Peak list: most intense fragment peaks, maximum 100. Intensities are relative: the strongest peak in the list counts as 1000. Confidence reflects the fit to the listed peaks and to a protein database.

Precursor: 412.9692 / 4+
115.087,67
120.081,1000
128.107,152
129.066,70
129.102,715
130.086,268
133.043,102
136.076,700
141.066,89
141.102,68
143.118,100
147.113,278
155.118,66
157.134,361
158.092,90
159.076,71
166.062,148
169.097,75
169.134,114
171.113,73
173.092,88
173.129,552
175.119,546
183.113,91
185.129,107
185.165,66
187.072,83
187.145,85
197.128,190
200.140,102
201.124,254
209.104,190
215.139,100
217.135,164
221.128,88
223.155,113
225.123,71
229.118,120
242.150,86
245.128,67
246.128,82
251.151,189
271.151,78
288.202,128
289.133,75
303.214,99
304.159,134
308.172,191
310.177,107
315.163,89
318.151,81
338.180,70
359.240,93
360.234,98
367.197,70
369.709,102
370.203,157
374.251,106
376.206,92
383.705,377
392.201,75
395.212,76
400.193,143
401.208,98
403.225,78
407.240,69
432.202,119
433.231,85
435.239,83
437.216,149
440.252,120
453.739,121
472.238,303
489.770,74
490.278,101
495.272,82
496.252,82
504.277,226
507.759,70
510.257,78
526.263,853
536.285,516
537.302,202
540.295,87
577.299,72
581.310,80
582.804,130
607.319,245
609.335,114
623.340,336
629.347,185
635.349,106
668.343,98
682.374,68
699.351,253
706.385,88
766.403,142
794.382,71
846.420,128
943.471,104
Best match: VAHVEVAPFYTC(+57.02)KK
Confidence: very strong, 99%
Molecular formula: C76H117N19O20S
Theoretical neutral mass: 1647.8443 Da
Matched intensity: 33%
Backbone bonds with an ion: 10 of 13
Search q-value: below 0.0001
Source protein: Solute carrier family 53 member 1 (XPR1, Q9UBH6)
Observed mass: 1647.848 Da
Order not shown by the fragments: V1-A2, Y10-T11, C12-K13
Fragment ions: 120.081 imm(F), 129.102 y1-H2O, 130.086 y1-NH3, 133.043 imm(C(cam)), 136.076 imm(Y), 143.118 a2, 147.113 y1, 171.113 b2, 308.172 b3, 315.163 y7³⁺, 407.240 b4, 435.239 y3, 437.216 int. AHVE, 472.238 y7²⁺, 507.759 y8²⁺, 536.285 b5, 635.349 b6, 699.351 y5, 706.385 b7, 846.420 y6, 943.471 y7

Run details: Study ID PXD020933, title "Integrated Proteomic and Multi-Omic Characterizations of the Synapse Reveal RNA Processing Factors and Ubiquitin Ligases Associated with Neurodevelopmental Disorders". Species in the dataset: Homo sapiens and Mus musculus. Sample details: strain: hiPSC-derived induced neurons; material: induced neurons; time: 3 weeks; extract: postsynaptic density fraction. The protease here was trypsin. Peptides were fragmented with HCD and the spectra were recorded on Q Exactive.